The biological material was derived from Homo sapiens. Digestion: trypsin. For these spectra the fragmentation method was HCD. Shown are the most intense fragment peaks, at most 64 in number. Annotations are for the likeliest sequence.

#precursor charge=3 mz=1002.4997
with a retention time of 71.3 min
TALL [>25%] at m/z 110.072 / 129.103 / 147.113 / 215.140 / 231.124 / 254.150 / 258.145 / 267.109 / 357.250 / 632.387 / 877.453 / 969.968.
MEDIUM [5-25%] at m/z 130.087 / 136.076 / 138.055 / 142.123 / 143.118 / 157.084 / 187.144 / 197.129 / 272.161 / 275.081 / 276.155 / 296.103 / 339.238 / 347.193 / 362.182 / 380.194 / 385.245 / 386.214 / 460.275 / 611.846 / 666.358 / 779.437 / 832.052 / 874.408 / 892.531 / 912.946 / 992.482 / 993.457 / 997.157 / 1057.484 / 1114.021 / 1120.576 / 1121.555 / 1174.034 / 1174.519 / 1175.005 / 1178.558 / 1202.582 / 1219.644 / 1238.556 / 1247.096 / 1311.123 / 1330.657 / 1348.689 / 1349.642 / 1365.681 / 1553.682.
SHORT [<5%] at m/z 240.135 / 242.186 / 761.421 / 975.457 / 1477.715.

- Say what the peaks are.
  147.113  y1
276.155  y2
347.193  y3
460.275  y4
877.453  y7
992.482  y8
1120.576  y9
1219.644  y10
1348.689  y11
1477.715  y12
993.457  y16++
1057.484  y17++
1114.021  y18++
1178.558  y19++
1311.123  y21++
215.140  b2
272.161  b3
385.245  b4
779.437  b7
892.531  b8
1365.681  b12
129.103  y1-H2O
130.087  y1-NH3
258.145  y2-H2O
975.457  y8-NH3
1238.556  y20-NH3++
197.129  b2-H2O
254.150  b3-H2O
632.387  b6-H2O
761.421  b7-H2O
187.144  a2
357.250  a4
242.186  internal-IK
267.109  internal-HE
275.081  internal-NC[Carbamidomethyl]
362.182  internal-HEL-H2O
380.194  internal-HEL
110.072  immonium H
136.076  immonium Y

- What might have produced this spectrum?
    LTGIKHELQANC[Carbamidomethyl]YEEVKDRC[Carbamidomethyl]TLAEK [99%]

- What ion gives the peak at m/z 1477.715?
  At m/z 1477.715: y12, corresponding to the last 12 residues (EEVKDRCTLAEK), charge 1+.

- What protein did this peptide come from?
  Cofilin-1 (CFL1, P23528), residues 128 to 152.

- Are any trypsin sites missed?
  Cleavage did not occur after K5, K17 and R19; the total is 3.

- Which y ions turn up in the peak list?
  y1, y2, y3, y4, y7, y8, y9, y10, y11, y12, y16, y17, y18, y19 and y21.